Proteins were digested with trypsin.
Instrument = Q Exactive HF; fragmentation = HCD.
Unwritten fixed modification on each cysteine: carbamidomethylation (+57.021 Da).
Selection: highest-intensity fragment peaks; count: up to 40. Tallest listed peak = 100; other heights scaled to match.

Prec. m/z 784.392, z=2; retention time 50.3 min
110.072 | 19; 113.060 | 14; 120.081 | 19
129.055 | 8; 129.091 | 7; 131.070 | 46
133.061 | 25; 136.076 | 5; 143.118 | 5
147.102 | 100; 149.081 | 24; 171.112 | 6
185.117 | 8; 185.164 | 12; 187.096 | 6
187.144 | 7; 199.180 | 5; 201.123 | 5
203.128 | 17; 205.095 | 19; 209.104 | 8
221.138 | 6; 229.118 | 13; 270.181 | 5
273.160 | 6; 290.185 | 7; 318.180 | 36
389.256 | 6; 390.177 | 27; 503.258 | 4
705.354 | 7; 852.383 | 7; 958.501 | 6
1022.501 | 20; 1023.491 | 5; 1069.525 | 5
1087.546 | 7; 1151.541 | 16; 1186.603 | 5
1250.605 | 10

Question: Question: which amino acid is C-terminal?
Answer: Tyrosine [Y].

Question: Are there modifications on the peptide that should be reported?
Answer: Yes, modified as follows: oxidation on M8.

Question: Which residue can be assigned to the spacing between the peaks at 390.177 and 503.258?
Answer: The residue mass of leucine or isoleucine (L/I) is 113.084, which matches the gap of 113.081.

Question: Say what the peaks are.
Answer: 318.180: b3; 390.177: y3; 1022.501: y9; 205.095: b2; 120.081: immonium F; 110.072: immonium H; 1151.541: y10; 1250.605: y11; 290.185: a3; 852.383: y7; 705.354: y6; 1087.546: y10-64; 958.501: y9-64; 136.076: immonium Y; 270.181: internal GIV; 1186.603: y11-64; 503.258: y4

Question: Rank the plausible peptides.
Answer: FGIVEGLM(ox)TTIHAY, 99%